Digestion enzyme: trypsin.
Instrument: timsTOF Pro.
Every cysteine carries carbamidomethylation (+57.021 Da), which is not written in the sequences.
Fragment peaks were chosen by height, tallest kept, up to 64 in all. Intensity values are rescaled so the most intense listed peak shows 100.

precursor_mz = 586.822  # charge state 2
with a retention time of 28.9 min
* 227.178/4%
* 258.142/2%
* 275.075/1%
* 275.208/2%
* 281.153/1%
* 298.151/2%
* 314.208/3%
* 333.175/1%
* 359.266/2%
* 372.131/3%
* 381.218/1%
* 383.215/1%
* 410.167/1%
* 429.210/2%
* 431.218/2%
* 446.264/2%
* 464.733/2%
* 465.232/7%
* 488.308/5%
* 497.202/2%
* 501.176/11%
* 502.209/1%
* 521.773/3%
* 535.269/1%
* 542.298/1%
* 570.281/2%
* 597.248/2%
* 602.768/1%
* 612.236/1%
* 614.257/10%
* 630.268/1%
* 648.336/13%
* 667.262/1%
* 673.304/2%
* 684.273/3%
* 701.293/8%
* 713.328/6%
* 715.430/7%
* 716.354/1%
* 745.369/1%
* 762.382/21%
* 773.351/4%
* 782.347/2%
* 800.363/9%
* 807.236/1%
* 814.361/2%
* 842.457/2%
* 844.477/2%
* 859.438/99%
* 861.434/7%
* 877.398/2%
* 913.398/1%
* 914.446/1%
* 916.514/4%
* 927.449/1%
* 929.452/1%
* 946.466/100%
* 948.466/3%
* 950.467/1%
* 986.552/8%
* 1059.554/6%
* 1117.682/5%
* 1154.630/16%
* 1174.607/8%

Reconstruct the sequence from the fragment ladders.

Neutral mass 1171.629 Da (precursor m/z 586.822, 2+).

y ions in order from the C-terminus, measured from water plus a proton (19.018):
y(n) 359.266: +340.248 = a gap, not read here
y(n) 488.308: +129.042 = E
y(n) 648.336: +160.028 = C(+57.02)
y(n) 762.382: +114.046 = N
y(n) 859.438: +97.056 = P
y(n) 946.466: +87.028 = S
y(n) 1059.554: +113.088 = L/I
Final y -> MH+: 113.08 = L/I

b fragments, read from the N-terminus, starting with one proton (1.007):
b2 227.178: +226.171 = a mass that would fit L/I + L/I
b3 314.208: +87.030 = S
b(n) 927.449: +613.241 = a gap, not read here
Subtracting water and the last b ion from MH+: 227.18 = a gap that could be K + V

The complement of y 359.266 lies 113.07 from b 927.449: L/I

From these steps alone: LLSPNCEL<gap 227.18>. Leu and Ile weigh the same, so both are written L.

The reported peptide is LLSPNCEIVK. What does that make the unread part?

- VK: calculated 227.163, observed 227.18
The peptide's calculated mass is 1171.627 Da.

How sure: 0.99
Labelled peaks: 359.27 (y3), 488.31 (y4), 648.34 (y5), 762.38 (y6), 859.44 (y7), 946.47 (y8), 1059.55 (y9), 227.18 (b2), 314.21 (b3), 927.45 (b8), 745.37 (y6-NH3), 929.45 (y8-NH3), 464.73 (y8-H2O++), 465.23 (y8-NH3++), 521.77 (y9-NH3++), 372.13 (int PNC), 501.18 (int PNCE), 614.26 (int PNCEI), 713.33 (int PNCEIV)
Probable second peptide in the scan: SVAAEGVIIADK [z=2] - 333.18 (y3), 446.26 (y4), 844.48 (y8), 986.55 (y10)